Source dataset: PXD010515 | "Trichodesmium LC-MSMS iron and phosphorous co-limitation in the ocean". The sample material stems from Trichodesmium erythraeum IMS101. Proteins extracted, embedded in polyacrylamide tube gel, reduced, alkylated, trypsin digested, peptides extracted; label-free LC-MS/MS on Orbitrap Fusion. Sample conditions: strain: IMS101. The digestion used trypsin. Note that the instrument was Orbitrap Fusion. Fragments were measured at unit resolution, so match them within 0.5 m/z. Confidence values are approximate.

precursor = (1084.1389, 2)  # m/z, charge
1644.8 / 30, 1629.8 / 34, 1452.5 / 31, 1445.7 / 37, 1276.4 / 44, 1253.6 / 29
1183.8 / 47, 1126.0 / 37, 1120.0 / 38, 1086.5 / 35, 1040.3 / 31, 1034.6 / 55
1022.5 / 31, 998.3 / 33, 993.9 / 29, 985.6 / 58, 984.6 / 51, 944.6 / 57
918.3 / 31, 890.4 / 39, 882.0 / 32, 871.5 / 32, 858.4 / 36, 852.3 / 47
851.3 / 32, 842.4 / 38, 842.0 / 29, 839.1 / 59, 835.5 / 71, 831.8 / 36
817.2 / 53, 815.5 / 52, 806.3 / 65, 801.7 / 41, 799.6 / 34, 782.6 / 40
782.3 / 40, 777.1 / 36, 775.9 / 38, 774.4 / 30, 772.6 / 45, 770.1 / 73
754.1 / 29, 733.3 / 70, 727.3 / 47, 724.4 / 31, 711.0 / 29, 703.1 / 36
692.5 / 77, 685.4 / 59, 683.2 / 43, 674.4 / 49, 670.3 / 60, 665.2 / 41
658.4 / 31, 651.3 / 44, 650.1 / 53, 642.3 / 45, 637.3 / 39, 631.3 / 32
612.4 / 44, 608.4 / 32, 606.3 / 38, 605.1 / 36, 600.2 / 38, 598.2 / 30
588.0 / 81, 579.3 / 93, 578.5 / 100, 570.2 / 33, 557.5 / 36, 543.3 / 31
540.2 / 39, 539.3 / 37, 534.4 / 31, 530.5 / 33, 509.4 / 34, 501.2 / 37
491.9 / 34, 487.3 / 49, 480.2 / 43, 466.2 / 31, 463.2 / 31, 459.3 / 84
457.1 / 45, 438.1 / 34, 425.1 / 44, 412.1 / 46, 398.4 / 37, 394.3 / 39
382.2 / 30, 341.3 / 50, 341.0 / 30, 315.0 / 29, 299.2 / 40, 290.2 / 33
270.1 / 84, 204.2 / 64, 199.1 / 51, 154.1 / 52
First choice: VVLGLSGGIDSALVAAIATAALGK, probability 0.90
Chemical formula: C97H171N25O30 | Precursor error: +0.4 ppm | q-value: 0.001 | Source protein: Glutamine-dependent NAD(+) synthetase (nadE, Q113T9) | Protein positions: 310-333 | Species: Trichodesmium erythraeum | Neutral mass: 2166.263 Da
Annotated peaks: 199.1 b2 | 204.2 y2 | 299.2 y3-H2O | 459.3 y5 | 631.3 y7 | 815.5 y9 | 985.6 y11